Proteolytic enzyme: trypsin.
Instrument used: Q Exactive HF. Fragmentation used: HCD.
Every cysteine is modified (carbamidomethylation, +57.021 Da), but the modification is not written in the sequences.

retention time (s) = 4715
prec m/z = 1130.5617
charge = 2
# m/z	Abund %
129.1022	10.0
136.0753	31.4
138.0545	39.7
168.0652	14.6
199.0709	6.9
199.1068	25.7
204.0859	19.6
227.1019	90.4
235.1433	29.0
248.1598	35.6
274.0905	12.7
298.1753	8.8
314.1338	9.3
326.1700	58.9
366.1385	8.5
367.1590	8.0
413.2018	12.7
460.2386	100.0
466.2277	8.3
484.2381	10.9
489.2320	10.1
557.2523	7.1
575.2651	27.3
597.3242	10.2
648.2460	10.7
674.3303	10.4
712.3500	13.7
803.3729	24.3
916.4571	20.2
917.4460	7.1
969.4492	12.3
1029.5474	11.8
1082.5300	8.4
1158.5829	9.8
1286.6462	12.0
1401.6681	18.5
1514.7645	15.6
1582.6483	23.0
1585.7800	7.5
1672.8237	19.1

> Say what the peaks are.
248.1598 [y(2) +TK], 460.2386 [y(4) +PD], 575.2651 [y(5) +D], 674.3303 [y(6) +V], 803.3729 [y(7) +E], 916.4571 [y(8) +I], 1029.5474 [y(9) +I], 1158.5829 [y(10) +E], 1286.6462 [y(11) +Q], 1401.6681 [y(12) +D], 1514.7645 [y(13) +L], 1585.7800 [y(14) +A], 1672.8237 [y(15) +S], 489.2320 [b(4)], 129.1022 [y(1)-18], 557.2523 [y(5)-18], 235.1433 [a(2)], 199.1068 [internal PE-28], 227.1019 [internal PE], 314.1338 [internal PDT], 326.1700 [internal VPE], 413.2018 [internal PEVS], 484.2381 [internal PEVSA], 597.3242 [internal PEVSAL], 136.0753 [imm. Y]

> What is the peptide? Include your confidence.
YVPEVSALDQEIIEVDPDTK, 99%

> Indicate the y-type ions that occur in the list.
y2, y4, y5, y6, y7, y8, y9, y10, y11, y12, y13, y14 and y15.

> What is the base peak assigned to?
Peak at m/z 460.2386, assigned y(4): the last 4 residues (PDTK), charge 1+.

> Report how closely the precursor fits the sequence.
That is an error of -3.1 ppm, since the calculated m/z is 1130.5652.